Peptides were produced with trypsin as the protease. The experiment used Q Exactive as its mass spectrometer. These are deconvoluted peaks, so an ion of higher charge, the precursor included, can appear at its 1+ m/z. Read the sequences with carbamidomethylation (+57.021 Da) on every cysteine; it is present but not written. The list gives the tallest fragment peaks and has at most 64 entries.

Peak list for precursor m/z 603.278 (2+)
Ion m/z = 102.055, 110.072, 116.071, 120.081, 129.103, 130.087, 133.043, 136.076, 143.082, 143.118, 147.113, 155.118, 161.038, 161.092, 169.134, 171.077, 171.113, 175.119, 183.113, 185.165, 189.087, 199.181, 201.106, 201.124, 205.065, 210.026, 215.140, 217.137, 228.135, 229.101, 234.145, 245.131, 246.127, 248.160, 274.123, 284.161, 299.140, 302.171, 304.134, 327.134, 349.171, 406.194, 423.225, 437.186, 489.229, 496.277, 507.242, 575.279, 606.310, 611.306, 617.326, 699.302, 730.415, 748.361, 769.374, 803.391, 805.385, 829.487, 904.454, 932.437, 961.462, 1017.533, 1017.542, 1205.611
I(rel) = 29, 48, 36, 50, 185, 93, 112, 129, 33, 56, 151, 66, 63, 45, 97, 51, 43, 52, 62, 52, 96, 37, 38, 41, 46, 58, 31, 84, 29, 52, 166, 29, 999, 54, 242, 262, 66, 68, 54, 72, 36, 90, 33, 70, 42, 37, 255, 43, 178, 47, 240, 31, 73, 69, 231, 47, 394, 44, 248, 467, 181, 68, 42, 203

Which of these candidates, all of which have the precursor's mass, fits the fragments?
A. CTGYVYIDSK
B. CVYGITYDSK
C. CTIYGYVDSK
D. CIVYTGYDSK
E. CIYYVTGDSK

CIYYVTGDSK, candidate E.

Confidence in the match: 99%
Fragment ions: [(129.103, "y1-H2O"), (130.087, "y1-NH3"), (133.043, "a1"), (136.076, "imm. Y"), (147.113, "y1"), (183.113, "internal VT-H2O"), (201.124, "internal VT"), (234.145, "y2"), (246.127, "a2"), (274.123, "b2"), (299.140, "internal YY-CO"), (327.134, "internal YY"), (349.171, "y3"), (406.194, "y4"), (437.186, "b3"), (489.229, "y5-H2O"), (507.242, "y5"), (606.310, "y6"), (769.374, "y7"), (932.437, "y8")]